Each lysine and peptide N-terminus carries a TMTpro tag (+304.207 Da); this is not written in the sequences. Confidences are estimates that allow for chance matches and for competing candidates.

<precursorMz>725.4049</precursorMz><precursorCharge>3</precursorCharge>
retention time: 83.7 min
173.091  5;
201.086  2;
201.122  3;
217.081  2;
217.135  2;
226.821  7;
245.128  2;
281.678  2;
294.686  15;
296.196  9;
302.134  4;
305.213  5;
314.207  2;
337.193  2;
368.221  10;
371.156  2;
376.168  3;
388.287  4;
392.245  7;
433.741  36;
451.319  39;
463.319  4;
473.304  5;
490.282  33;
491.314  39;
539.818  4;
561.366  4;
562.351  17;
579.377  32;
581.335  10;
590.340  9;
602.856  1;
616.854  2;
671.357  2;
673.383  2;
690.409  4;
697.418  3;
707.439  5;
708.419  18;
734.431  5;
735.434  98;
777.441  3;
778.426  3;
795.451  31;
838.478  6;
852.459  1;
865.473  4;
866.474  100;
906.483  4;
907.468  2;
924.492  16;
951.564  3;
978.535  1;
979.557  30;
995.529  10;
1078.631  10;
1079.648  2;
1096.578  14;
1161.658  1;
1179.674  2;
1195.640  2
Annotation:
* 451.319 = y_1
* 579.377 = y_2
* 708.419 = y_3
* 795.451 = y_4
* 924.492 = y_5
* 995.529 = y_6
* 1096.578 = y_7
* 1195.640 = y_8
* 392.245 = b_1
* 491.314 = b_2
* 735.434 = b_4
* 866.474 = b_5
* 979.557 = b_6
* 1078.631 = b_7
* 1179.674 = b_8
* 561.366 = y_2-H2O
* 562.351 = y_2-NH3
* 281.678 = y_2-NH3 2+
* 690.409 = y_3-H2O
* 777.441 = y_4-H2O
* 778.426 = y_4-NH3
* 906.483 = y_5-H2O
* 907.468 = y_5-NH3
* 473.304 = b_2-H2O
* 1161.658 = b_8-H2O
* 463.319 = a_2
* 707.439 = a_4
* 838.478 = a_5
* 951.564 = a_6
* 173.091 = TA internal
* 201.086 = AE internal
* 201.122 = VT internal
* 217.081 = ES internal
* 217.135 = PF-CO internal
* 245.128 = PF internal
* 296.196 = LVT-H2O internal
* 302.134 = TAE internal
* 314.207 = LVT internal
* 376.168 = PFM internal
* 305.213 = cleaved tag
Candidate: SVPFMLVTAESEQK, probability 0.99
Monoisotopic mass: 2173.1950 Da
Precursor error: -1.0 ppm
Share of listed intensity explained: 78%
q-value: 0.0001
Protein's organism: Bdellovibrio bacteriovorus
Residues the ladder does not order: P3-F4

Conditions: The sample was prepared from Bdellovibrio bacteriovorus HD100. Sample details: strain: HD100 and K-12 MG1655; material: cell pellet; genotype: wild type; medium: Ca/HEPES buffer. Enzymatic digestion was performed using trypsin. Acquired on Orbitrap Fusion Lumos.